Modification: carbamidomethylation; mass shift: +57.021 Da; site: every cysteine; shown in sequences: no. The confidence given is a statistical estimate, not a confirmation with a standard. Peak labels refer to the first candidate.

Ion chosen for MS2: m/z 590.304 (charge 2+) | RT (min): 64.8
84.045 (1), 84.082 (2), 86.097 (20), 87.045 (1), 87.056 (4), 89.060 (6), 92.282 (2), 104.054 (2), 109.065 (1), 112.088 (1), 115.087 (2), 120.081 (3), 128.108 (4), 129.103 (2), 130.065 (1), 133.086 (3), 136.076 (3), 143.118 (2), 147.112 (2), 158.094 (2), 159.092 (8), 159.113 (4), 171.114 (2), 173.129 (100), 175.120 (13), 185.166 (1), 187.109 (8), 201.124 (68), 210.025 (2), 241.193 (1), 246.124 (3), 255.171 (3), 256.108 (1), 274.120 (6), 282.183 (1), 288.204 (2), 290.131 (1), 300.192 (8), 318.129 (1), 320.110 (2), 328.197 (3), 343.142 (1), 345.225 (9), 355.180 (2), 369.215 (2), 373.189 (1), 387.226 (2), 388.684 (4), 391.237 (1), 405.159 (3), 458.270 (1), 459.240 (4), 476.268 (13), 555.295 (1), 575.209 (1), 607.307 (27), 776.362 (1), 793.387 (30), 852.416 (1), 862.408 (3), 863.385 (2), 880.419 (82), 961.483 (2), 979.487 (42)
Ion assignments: [(175.120, "y1"), (288.204, "y2"), (345.225, "y3"), (476.268, "y4"), (607.307, "y5"), (793.387, "y6"), (880.419, "y7"), (979.487, "y8"), (201.124, "b2"), (300.192, "b3"), (387.226, "b4"), (158.094, "y1-17"), (328.197, "y3-17"), (459.240, "y4-17"), (776.362, "y6-17"), (388.684, "y6-17(2+)"), (862.408, "y7-18"), (863.385, "y7-17"), (961.483, "y8-18"), (282.183, "b3-18"), (369.215, "b4-18"), (555.295, "b5-18"), (173.129, "a2"), (143.118, "int(GI-28)"), (159.113, "int(VS-28)"), (171.114, "int(GI)"), (187.109, "int(VS)"), (246.124, "int(SW-28)"), (256.108, "int(SW-18)"), (274.120, "int(SW)"), (290.131, "int(WM-28)"), (318.129, "int(WM)"), (320.110, "int(MMG)"), (355.180, "int(VSW-18)"), (373.189, "int(VSW)"), (405.159, "int(SWM)"), (86.097, "immonium L/I"), (104.054, "immonium M"), (112.088, "immonium R-17"), (159.092, "immonium W")]
ID: SLVSWMMGIR (secure)
PTMs: none
Formula: C52H86N14O13S2
Calculated mass: 1178.5940 Da
Intensity explained: 91%
Bond coverage: 8 of 9
From protein: DUF1776-domain-containing protein (FUG_LOCUS257939, A0A2H3G9V7)
Residues: 425-434
Stretches of unproven order: S1-L2

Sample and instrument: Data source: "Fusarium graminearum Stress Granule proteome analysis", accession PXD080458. Sample source (organism): Fusarium graminearum. Recorded for this sample: extract: stress granule-enriched fraction. Digestion enzyme: trypsin. What were the spectra measured on? Q Exactive.